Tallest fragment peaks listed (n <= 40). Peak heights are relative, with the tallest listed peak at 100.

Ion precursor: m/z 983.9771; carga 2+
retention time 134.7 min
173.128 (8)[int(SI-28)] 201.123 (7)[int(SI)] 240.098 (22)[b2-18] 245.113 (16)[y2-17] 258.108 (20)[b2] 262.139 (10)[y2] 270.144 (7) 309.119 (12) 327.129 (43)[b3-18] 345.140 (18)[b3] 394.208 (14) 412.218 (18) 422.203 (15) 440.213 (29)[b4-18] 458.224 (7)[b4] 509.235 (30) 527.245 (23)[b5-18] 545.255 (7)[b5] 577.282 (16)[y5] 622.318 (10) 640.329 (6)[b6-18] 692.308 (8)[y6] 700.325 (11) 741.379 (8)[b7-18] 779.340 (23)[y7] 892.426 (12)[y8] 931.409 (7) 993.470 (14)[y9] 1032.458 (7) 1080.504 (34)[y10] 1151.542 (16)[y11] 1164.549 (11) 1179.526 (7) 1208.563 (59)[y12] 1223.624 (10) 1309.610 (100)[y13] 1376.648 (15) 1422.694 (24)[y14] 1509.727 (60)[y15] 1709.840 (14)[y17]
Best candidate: EQSISITGASTLSDSEVDK (very high, 99%)
Mods: none
Error: +0.9 ppm
Intensity explained: 78%
Backbone bonds with an ion: 14 of 18
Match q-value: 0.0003
Observed mass: 1965.940 Da

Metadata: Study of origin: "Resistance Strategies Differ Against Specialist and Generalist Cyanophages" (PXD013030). Enzyme used for proteolysis: trypsin. Spectra were acquired by HCD fragmentation; the instrument was Q Exactive.